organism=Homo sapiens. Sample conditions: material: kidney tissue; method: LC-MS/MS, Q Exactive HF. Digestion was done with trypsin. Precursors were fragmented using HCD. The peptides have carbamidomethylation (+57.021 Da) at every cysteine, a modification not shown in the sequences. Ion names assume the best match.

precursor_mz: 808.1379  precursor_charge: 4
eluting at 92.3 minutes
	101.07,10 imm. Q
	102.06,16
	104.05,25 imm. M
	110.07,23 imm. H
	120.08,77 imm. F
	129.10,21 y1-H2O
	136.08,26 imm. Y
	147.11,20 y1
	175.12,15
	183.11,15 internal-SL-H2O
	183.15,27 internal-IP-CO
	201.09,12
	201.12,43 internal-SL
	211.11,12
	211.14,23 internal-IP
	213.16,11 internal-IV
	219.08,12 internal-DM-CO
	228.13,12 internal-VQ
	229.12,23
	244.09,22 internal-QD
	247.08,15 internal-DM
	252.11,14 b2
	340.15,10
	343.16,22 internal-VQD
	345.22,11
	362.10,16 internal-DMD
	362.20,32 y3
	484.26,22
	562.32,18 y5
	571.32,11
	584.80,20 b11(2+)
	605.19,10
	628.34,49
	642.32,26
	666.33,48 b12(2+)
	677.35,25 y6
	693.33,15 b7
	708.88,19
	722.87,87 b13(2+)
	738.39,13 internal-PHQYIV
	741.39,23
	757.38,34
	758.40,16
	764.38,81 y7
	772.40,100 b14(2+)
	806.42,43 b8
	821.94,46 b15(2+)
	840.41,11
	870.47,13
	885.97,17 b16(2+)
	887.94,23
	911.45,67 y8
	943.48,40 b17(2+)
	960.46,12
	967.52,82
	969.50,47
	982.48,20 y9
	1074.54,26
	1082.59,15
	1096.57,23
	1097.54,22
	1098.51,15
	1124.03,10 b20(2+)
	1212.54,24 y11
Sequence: HNGVDGLIPHQYIVVQDMDDAFSDSLSQK with an M+1 precursor
Est. probability: 90%
Not ruled out: -
Mods: none | Chemical formula: C140H214N38O48S | Monoisotopic mass: 3227.5193 Da | Intensity explained: 66% | Organism: Homo sapiens | Observed mass: 3228.522 Da (M+1 peak)
Apparently also in the isolation window: RAEDGIVLDLPLYPAHPQDFHEVEDLIK/4 at m/z 808.17, with 642.32 is b6, 741.39 is b7, 969.50 is b9, 1082.59 is b10